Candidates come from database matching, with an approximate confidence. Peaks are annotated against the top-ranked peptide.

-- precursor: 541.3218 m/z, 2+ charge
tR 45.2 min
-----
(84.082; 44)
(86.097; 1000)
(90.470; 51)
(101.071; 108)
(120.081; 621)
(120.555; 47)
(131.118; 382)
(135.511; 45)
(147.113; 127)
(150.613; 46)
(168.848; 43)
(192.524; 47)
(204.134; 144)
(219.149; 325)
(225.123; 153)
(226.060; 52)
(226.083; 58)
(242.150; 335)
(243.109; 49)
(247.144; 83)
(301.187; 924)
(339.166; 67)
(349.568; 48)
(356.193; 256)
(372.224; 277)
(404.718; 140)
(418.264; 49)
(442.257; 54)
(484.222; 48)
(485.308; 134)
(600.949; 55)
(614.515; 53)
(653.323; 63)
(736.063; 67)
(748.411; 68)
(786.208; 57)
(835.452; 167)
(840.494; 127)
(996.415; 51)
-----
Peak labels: 147.113 = y1 | 204.134 = y2 | 301.187 = y3 | 372.224 = y4 | 485.308 = y5 | 840.494 = y8 | 242.150 = b2 | 356.193 = b3 | 225.123 = b2-NH3 | 339.166 = b3-NH3 | 243.109 = QN internal | 84.082 = imm(K-NH3) | 86.097 = imm(L/I) | 101.071 = imm(Q)
Possible sequences:
1. LQNLQIAPGK: 0.99
Chemical formula: C48H84N14O14
Calculated monoisotopic mass: 1080.6291 Da
Precursor mass error: -0.1 ppm
Explained intensity: 58%
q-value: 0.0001
Protein: Sterol carrier protein 2 (SCP2, A0A671V0N2)
Location: 553-562
Order not shown by the fragments: L1-Q2, L4-Q5

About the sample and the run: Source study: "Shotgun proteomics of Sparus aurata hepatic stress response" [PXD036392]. Sample source (organism): Sparus aurata. Conditions of this sample: material: liver; trial: net handling; time: 45 days. The digesting enzyme was trypsin. The mass spectrometer used for acquisition was Q Exactive.